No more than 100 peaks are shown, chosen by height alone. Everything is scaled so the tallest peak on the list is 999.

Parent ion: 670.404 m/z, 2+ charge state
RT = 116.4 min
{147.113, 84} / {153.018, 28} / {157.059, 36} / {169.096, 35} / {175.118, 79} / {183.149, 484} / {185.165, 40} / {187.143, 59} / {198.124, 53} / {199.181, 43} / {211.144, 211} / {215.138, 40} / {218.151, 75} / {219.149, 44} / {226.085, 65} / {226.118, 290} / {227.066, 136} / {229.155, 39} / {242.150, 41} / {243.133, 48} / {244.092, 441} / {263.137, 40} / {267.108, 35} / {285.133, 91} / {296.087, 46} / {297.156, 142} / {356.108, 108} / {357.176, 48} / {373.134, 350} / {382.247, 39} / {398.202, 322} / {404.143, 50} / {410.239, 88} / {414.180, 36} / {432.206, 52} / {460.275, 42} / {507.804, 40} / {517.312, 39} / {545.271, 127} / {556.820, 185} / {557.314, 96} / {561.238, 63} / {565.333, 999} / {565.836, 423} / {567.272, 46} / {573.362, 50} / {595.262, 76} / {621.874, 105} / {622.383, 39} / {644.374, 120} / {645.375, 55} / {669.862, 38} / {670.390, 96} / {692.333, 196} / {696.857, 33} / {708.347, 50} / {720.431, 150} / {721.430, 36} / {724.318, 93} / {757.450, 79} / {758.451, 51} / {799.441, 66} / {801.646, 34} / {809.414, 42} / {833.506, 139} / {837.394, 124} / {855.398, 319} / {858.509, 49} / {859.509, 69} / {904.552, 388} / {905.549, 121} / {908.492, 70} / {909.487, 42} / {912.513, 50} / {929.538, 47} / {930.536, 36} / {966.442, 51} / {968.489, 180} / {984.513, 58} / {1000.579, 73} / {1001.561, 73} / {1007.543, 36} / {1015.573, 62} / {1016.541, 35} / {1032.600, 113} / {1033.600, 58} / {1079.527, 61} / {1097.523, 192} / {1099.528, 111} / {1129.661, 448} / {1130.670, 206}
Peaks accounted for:
* 565.333 = y10++
* 183.149 = a2
* 1129.661 = y10
* 565.836 = y10++ M+1
* 904.552 = y8
* 211.144 = b2
* 1130.670 = y10 M+1
* 556.820 = y10-NH3++
* 720.431 = y6
* 297.156 = int(PQA)
* 833.506 = y7
* 905.549 = y8 M+1
* 1032.600 = y9
* 621.874 = y11++
* 670.390 = int(PQAIFL)
* 410.239 = int(LPQA)
* 147.113 = y1
* 218.151 = y2
* 1015.573 = y9-NH3
* 1033.600 = y9 M+1
* 573.362 = y5
* 460.275 = y4
* 507.804 = y9-H2O++
* 721.430 = y6 M+1
Peptide call: PLPQAIFLELAK (0.99)
Mods: none
Molecular formula: C65H106N14O16
Theoretical neutral mass: 1338.7911 Da
Intensity explained: 45%
Bond coverage: 10 of 11
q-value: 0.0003
Measured neutral mass: 1338.793 Da
Termini: one end was not made by the enzyme
Order not shown by the fragments: E9-L10

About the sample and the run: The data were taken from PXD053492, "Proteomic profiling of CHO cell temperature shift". The origin of the sample is Cricetulus griseus. Sample details: strain: CHO-K1 (monoclonal antibody producing); material: cells; medium: SFM-II; treatment: 37 °C (no shift). Protein digestion was performed with trypsin. These are HCD spectra acquired on Orbitrap Eclipse.